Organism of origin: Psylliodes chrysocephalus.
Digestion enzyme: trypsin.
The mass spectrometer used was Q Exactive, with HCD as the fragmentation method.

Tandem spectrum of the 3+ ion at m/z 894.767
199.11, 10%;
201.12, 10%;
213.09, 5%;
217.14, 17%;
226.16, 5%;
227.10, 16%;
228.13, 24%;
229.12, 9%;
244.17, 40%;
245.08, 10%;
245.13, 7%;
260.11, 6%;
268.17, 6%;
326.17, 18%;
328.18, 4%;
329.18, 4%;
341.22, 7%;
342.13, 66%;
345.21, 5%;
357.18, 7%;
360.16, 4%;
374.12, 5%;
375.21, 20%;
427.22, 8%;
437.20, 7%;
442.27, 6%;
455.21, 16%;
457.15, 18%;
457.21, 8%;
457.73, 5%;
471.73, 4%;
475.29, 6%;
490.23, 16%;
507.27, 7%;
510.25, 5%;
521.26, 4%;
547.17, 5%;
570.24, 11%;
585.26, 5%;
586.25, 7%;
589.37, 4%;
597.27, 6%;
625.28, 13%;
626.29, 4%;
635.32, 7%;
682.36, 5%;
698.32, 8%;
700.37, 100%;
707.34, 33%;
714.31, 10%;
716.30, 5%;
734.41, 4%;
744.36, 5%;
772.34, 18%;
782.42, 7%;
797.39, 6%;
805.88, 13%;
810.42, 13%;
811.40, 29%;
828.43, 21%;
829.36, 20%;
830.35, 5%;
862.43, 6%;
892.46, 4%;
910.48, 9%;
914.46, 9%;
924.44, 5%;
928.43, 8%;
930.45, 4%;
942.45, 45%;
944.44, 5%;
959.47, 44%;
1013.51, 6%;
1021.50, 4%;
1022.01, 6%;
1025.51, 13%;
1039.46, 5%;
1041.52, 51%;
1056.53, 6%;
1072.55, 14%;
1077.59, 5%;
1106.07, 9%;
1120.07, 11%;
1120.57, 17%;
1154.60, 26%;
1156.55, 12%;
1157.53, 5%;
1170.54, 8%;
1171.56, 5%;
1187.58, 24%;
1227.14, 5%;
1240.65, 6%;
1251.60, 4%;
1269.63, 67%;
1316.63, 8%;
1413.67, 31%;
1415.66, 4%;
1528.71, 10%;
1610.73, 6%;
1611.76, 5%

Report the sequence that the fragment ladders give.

Precursor m/z 894.767 at 3+ works out to 2681.279 Da neutral mass.

Beginning at water plus a proton (19.018), read the y ions from the C-terminus:
y2 244.17: +225.15 = a gap that could be K + P
y3 375.21: +131.04 = M
y4 490.23: +115.02 = D
y6 700.37: +210.14 = a gap that could be L/I + P
y7 828.43: +128.06 = Q
y8 959.47: +131.04 = M
y9 1072.55: +113.08 = L/I
y10 1187.58: +115.03 = D
y11 1316.63: +129.05 = E
y12 1413.67: +97.04 = P
y13 1528.71: +115.04 = D
Last y ion to whole peptide (MH+): 1153.58 = an unread stretch

b ladder from the N-terminus, baseline proton = 1.007:
b2 245.13: +244.12 = a gap that could be F + P, or L/I + M
b3 360.16: +115.03 = D
b5 625.28: +265.12 = a gap that could be H + Q
b6 772.34: +147.06 = F
b7 829.36: +57.02 = G
b8 942.45: +113.09 = L/I
b9 1041.52: +99.07 = V
b10 1154.60: +113.08 = L/I
b11 1269.63: +115.03 = D

What the steps support is [gap 244.12]D[gap 265.12]FGLVLDPEDLMQ[gap 210.14]DM[gap 225.15]; they leave the rest open. Each L may be isoleucine.

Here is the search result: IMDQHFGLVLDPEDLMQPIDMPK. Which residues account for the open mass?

244.12 Da is IM, whose residues add up to 244.125.
265.12 Da is QH, whose residues add up to 265.117.
210.14 Da is PI, whose residues add up to 210.137.
225.15 Da is PK, whose residues add up to 225.148.
Whole peptide: calculated 2681.290 Da, measured 2681.279.

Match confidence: confident
Explained peaks:
244.17: y2
375.21: y3
490.23: y4
700.37: y6
828.43: y7
959.47: y8
1072.55: y9
1187.58: y10
1316.63: y11
1413.67: y12
707.34: y12^2+
1528.71: y13
245.13: b2
360.16: b3
625.28: b5
772.34: b6
829.36: b7
942.45: b8
471.73: b8^2+
1041.52: b9
521.26: b9^2+
1154.60: b10
1269.63: b11
635.32: b11^2+
805.88: b14^2+
862.43: b15^2+
226.16: y2-H2O
682.36: y6-H2O
810.42: y7-H2O
811.40: y7-NH3
1170.54: y10-NH3
924.44: b8-H2O
217.14: a2
914.46: a8
199.11: PE-CO internal
201.12: LD-CO internal
213.09: DP internal
227.10: PE internal
229.12: LD internal
245.08: ED internal
260.11: MQ internal
326.17: LDP internal
328.18: VLD internal
342.13: DPE internal
455.21: LDPE internal
457.15: DPED internal
457.21: PIDM internal
586.25: PEDLM internal
714.31: PEDLMQ internal